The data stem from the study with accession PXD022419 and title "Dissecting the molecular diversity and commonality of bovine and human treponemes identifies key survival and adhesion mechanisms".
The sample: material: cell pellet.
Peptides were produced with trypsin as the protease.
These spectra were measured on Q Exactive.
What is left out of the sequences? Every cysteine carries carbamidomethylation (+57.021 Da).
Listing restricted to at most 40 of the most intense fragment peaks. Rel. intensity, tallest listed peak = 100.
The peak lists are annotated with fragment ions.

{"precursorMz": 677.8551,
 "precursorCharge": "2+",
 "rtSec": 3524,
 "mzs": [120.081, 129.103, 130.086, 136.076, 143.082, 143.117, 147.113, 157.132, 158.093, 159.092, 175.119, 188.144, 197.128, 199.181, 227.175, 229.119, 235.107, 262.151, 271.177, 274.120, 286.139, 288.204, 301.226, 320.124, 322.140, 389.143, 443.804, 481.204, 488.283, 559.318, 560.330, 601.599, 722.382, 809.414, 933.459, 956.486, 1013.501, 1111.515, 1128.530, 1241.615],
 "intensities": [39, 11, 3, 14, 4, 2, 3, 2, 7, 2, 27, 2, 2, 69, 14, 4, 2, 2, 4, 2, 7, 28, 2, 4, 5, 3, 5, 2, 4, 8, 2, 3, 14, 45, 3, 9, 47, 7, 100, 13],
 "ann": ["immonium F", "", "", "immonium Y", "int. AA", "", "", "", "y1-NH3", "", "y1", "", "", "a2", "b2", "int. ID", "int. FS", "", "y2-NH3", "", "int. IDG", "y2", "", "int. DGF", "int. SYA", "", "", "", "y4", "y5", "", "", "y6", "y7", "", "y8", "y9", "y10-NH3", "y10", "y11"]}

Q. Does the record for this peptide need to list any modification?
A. The answer is no.

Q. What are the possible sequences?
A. IIDGFSYAAELR (99%)

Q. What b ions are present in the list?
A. b2.

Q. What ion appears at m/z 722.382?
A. m/z 722.382 is y6: the last 6 residues (YAAELR), charge 1+.

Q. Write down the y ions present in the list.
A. y1, y2, y4, y5, y6, y7, y8, y9, y10 and y11.